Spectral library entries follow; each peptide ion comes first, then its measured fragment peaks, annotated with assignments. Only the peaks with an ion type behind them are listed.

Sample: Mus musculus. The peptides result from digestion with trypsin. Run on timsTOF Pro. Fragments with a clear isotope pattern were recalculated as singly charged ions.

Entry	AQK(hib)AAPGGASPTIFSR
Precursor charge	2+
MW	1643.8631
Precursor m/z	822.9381
Ion m/z	int	Ion
286.173	0.026	internal K(hib)A
409.218	0.049	y3
414.232	0.102	b3
485.273	0.210	b4
528.313	0.137	a5
538.297	0.026	b5-H2O
539.283	0.022	b5-NH3
556.306	0.405	b5
580.804	0.037	y12++
653.354	0.049	b6
720.404	0.043	y6
807.437	0.042	y7
935.487	0.019	y9
992.512	0.043	y10
1089.567	0.748	y11
1160.600	0.158	y12
1231.645	0.059	y13
1445.777	0.175	y14
1573.823	0.029	y15
1644.871	1.000	p
Probability: 0.90

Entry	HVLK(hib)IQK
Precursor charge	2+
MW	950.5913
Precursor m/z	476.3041
Ion m/z	int	Ion
237.137	0.013	b2
564.344	0.023	b4
602.386	0.038	y4
677.431	0.048	b5
715.472	0.138	y5
805.493	0.020	b6
814.555	0.015	y6
951.599	1.000	p
Probability: 0.90

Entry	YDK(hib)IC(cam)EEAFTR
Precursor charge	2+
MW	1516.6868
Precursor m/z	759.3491
Ion m/z	int	Ion
423.235	0.015	y3
493.228	0.111	b3
494.271	0.021	y4
578.316	0.013	a4
606.310	0.074	b4
623.311	0.034	y5
766.343	0.014	b5
895.381	0.017	b6
912.385	0.212	y7
1025.469	0.102	y8
1095.460	0.012	b8
1239.600	0.074	y9
1354.626	0.022	y10
1517.688	1.000	p
Probability: 0.90